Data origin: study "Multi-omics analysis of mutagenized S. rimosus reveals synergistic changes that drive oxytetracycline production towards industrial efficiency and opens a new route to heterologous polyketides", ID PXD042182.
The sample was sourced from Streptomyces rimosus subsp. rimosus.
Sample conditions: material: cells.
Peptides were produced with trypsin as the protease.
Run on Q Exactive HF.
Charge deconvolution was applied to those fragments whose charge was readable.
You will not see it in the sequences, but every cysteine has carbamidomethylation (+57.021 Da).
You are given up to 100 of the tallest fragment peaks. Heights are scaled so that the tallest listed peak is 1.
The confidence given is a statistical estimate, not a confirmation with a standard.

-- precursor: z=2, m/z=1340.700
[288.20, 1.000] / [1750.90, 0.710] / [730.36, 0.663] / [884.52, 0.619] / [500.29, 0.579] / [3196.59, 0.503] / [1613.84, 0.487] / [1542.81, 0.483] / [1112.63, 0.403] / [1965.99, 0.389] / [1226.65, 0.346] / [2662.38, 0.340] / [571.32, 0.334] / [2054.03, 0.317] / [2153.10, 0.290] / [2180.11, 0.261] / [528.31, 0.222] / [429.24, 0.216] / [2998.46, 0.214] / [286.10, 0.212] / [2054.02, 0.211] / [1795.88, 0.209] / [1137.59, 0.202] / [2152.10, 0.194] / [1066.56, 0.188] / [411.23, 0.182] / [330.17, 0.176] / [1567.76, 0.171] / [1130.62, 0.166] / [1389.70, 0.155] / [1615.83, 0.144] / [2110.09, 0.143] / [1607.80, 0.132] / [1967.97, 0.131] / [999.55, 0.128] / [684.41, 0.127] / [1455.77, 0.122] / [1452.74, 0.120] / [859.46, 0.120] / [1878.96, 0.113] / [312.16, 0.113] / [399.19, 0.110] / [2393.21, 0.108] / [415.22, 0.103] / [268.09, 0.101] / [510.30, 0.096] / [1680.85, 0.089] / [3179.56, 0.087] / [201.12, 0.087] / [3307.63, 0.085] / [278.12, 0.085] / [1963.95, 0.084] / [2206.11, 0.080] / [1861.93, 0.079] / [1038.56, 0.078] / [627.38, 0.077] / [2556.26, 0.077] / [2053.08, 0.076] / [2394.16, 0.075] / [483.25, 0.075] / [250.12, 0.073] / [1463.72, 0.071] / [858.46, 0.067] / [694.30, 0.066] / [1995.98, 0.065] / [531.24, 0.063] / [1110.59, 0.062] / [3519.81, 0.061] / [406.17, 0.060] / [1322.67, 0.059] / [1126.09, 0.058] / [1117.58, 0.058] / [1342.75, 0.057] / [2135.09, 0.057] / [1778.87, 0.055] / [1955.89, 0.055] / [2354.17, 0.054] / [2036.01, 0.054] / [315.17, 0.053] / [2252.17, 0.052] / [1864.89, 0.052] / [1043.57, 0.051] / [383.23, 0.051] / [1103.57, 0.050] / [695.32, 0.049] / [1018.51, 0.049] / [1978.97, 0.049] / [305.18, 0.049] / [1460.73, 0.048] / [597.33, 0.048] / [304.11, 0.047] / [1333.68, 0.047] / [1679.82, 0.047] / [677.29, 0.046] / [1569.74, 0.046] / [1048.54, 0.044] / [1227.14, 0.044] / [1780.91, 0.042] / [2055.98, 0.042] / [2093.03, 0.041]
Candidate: LDTVVVSSQHASDIDLDSLLAPDIR picked at isotope +1
Estimated probability: 99%
Runners-up: n/a
Formula: C115H191N31O42
Intensity explained: 58%
Observed mass: 2679.385 Da (M+1 peak)
Residues the ladder does not order: L1-T3, D13-I14, S18-L19, P22-D23, I24-R25
Interpreted peaks:
288.20 → y2
500.29 → y4
571.32 → y5
684.41 → y6
884.52 → y8
999.55 → y9
1112.63 → y10
1455.77 → y13
1542.81 → y14
1613.84 → y15
1750.90 → y16
1878.96 → y17
1965.99 → y18
2152.10 → y20
1126.09 → y21²⁺
330.17 → b3
429.24 → b4
528.31 → b5
627.38 → b6
1066.56 → b10
1137.59 → b11
1452.74 → b14
1567.76 → b15
1680.85 → b16
1795.88 → b17
1995.98 → b19
2180.11 → b21
483.25 → y4-NH3
1861.93 → y17-NH3
2036.01 → y19-NH3
2135.09 → y20-NH3
1117.58 → y21-NH3²⁺
312.16 → b3-H2O
411.23 → b4-H2O
510.30 → b5-H2O
1864.89 → b18-H2O
1978.97 → b19-NH3
201.12 → a2
1038.56 → a10
415.22 → int(DTVV)
2153.10 → y20+i